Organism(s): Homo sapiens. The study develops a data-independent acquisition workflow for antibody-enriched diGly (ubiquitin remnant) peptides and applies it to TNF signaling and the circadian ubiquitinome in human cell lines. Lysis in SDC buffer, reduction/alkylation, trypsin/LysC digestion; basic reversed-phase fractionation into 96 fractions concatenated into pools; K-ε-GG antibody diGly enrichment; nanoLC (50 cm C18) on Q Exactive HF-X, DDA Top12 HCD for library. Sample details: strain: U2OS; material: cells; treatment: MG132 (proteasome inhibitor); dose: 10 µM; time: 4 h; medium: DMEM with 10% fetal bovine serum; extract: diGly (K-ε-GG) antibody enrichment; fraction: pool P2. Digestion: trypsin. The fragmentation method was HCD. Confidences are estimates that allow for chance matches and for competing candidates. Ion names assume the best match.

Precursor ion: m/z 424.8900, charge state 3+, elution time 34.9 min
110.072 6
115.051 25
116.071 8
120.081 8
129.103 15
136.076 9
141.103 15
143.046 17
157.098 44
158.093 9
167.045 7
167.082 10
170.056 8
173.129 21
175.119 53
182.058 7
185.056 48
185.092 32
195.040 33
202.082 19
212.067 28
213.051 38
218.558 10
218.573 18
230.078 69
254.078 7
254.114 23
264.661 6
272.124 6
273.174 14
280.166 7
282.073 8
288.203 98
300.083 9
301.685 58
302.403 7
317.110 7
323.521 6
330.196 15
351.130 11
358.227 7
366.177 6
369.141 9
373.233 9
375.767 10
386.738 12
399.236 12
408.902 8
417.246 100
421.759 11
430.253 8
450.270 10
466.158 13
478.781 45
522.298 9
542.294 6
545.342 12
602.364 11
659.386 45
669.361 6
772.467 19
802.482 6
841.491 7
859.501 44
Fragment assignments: {"y1": 175.119, "y2": 288.203, "y3": 417.246, "y4": 659.386, "y4(2+)": 330.196, "y5": 772.467, "y5(2+)": 386.738, "y6": 859.501, "y6(2+)": 430.253, "y7(2+)": 478.781, "y8(2+)": 522.298, "b2": 230.078, "b3": 317.110, "y1-17": 158.093, "y3-18": 399.236, "y6-18": 841.491, "b2-18": 212.067, "b2-17": 213.051, "b3-17": 300.083, "a2": 202.082, "int(SP-28)": 157.098, "int(SP-18)": 167.082, "int(SP)": 185.092, "int(SPS-18)": 254.114, "int(SPS)": 272.124, "int(PSLK(gg)E)": 669.361}
Putative IDs:
  DNSPSLK(gg)EIR - 99%
Modifications: a diglycine remnant of ubiquitin on K7
Monoisotopic mass: 1271.6470 Da
Taxon: Homo sapiens
Order not shown by the fragments: D1-N2